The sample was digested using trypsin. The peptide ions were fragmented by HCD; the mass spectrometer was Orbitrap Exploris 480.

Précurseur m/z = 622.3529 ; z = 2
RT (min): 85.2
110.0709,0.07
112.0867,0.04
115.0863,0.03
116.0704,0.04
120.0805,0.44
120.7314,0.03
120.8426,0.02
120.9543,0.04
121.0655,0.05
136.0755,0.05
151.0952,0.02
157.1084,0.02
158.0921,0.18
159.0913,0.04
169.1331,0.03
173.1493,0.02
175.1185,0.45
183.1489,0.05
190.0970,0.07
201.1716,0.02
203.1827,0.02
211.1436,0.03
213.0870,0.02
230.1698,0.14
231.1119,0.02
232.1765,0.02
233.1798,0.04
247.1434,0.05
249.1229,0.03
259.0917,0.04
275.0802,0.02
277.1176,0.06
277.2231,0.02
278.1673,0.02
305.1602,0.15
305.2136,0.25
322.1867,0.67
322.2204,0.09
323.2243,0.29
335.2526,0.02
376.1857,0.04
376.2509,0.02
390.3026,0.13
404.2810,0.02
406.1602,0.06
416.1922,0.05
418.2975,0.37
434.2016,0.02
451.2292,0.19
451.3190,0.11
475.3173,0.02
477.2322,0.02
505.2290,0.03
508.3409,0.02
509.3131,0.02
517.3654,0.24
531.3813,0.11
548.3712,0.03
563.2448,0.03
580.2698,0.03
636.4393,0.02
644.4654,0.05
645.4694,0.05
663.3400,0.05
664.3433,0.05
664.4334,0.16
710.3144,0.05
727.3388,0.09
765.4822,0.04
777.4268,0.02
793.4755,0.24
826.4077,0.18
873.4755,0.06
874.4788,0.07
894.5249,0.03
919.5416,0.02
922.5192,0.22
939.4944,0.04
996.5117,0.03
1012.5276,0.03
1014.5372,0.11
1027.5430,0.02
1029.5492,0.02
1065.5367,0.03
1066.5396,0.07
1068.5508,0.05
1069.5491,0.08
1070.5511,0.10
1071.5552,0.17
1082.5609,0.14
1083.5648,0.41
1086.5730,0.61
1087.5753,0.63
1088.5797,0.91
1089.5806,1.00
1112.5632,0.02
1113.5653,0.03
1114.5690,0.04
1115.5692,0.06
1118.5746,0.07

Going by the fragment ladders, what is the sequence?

The uncharged mass of the precursor at m/z 622.3529 (2+) is 1242.691 Da.

With water plus a proton (19.018) as the starting point, the y ladder from the C-terminus reads:
y1 175.1185: +156.1007 = R
y2 322.1867: +147.0682 = F
y3 451.2292: +129.0425 = E
y4 580.2698: +129.0406 = tentatively E
y5 727.3388: +147.0690 = F
y6 826.4077: +99.0689 = V
The whole peptide (MH+) lies 417.29 above the last y ion, matching L/I with the terminal +304.21

b ions read from the N-terminal end; the starting point is a proton (1.007):
b1 418.2975: +417.2902 = L/I with the terminal +304.21
b2 517.3654: +99.0679 = V
b3 664.4334: +147.0680 = F
b4 793.4755: +129.0421 = tentatively E
b5 922.5192: +129.0437 = E
How far from the last b ion to MH+ minus water? 303.17 = a gap consistent with F + R

Reading, N- to C-terminus: [TMTpro]-LVF[129.0421]EFR (unresolved stretches are given as masses). Leu and Ile weigh the same, so both are written L.

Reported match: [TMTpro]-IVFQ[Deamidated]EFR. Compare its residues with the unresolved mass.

The gap of 129.0421 is Q[Deamidated], calculated 129.043.
The peptide's calculated mass is 1242.693 Da.

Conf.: 99%
Assigned peaks: 322.1867 (y2); 175.1185 (y1); 120.0805 (Imm-F); 418.2975 (b1); 305.2136 (whole tag); 793.4755 (b4); 517.3654 (b2); 922.5192 (b5); 451.2292 (y3); 826.4077 (y6); 158.0921 (y1-NH3); 664.4334 (b3); 305.1602 (y2-NH3); 390.3026 (a1); 727.3388 (y5); 406.1602 (internal FQ[Deamidated]E); 710.3144 (y5-NH3); 112.0867 (Imm-R-NH3); 765.4822 (a4); 376.1857 (internal VFQ[Deamidated]); 894.5249 (a5); 505.2290 (internal VFQ[Deamidated]E); 580.2698 (y4); 563.2448 (y4-NH3); 434.2016 (y3-NH3); 636.4393 (a3); 157.1084 (y1-H2O)